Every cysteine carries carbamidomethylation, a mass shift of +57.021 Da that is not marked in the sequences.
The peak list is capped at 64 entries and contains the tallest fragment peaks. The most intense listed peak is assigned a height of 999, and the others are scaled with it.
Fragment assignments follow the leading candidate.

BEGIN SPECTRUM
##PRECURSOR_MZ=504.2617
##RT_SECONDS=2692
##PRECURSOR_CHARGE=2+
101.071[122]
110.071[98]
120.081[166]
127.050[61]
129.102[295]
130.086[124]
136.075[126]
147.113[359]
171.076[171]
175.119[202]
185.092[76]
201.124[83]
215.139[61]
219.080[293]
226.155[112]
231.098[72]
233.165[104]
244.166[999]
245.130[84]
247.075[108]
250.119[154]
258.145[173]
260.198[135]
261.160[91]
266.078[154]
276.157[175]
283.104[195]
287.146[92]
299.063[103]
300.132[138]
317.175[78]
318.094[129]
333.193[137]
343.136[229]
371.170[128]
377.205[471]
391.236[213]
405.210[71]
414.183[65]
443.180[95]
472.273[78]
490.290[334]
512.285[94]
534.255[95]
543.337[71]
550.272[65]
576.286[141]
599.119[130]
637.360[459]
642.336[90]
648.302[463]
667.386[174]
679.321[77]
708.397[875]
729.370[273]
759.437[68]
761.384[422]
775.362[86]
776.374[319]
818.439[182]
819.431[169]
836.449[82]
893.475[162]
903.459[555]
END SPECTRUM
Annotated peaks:
y6 708.397
y3 377.205
y5 637.360
y1 147.113
y4 490.290
y1-H2O 129.102
b3-NH3 283.104
y7-H2O 818.439
y2 276.157
y2-H2O 258.145
y7-NH3 819.431
F immonium 120.081
y8 893.475
b3 300.132
b4 371.170
y1-NH3 130.086
Q immonium 101.071
y7 836.449
What it could be: {"NGQAFLTEK": "very high, 99%"}
Monoisotopic mass: 1006.5084 Da
Precursor error: +0.5 ppm
Share of listed intensity explained: 38%
Backbone bonds with an ion: 8 of 8
Measured neutral mass: 1006.509 Da

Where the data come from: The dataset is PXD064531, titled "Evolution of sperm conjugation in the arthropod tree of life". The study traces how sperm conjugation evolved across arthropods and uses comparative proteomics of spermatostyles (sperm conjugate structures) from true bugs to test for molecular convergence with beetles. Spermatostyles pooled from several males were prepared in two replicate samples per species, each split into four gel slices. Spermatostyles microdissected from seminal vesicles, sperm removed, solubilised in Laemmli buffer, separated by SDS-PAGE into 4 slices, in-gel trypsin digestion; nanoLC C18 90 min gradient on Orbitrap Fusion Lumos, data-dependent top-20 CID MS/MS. Sample conditions: organism: Cuerna striata; material: spermatostyles (pooled from several males); extract: SDS-PAGE gel slice, in-gel tryptic digest; fraction: gel slice 2. Proteolytic enzyme: trypsin. Recorded on Orbitrap Fusion Lumos.